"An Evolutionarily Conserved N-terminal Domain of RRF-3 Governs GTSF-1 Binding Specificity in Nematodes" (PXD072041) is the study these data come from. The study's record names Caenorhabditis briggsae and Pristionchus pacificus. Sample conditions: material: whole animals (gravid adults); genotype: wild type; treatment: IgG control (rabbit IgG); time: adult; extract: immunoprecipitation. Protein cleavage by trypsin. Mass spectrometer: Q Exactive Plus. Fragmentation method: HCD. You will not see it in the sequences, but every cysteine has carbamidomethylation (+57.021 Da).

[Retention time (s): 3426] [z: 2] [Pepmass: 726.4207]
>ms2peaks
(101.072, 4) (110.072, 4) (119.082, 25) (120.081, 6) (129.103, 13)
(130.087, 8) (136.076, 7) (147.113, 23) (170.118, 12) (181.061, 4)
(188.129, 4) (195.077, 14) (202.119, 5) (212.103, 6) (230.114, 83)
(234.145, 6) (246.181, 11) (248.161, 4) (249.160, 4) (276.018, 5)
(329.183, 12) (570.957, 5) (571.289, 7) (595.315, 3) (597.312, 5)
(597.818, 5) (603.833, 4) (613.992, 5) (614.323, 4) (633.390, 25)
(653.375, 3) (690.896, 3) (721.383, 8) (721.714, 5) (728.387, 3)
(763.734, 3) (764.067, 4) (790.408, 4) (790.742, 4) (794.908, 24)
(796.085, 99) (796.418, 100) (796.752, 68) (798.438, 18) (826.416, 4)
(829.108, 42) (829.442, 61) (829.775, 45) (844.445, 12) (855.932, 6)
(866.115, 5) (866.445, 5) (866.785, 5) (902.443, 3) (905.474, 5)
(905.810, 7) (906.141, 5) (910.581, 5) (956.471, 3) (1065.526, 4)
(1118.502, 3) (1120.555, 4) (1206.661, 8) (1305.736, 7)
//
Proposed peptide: ADGGGALQRPGLLVK
P(correct): 90%
Chemical formula: C63H110N20O19
Calculated monoisotopic mass: 1450.8256 Da
Cleavages seen: 6 of 14
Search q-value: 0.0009
Taxon: Pristionchus pacificus
Neutral mass: 1450.827 Da
Peak labels: 101.072: imm Q; 129.103: y1-H2O; 130.087: y1-NH3; 147.113: y1; 246.181: y2; 595.315: b13-NH3++; 603.833: b13++; 633.390: y13++; 653.375: b14++; 690.896: y14++; 826.416: b9; 910.581: y8; 1206.661: b13; 1305.736: b14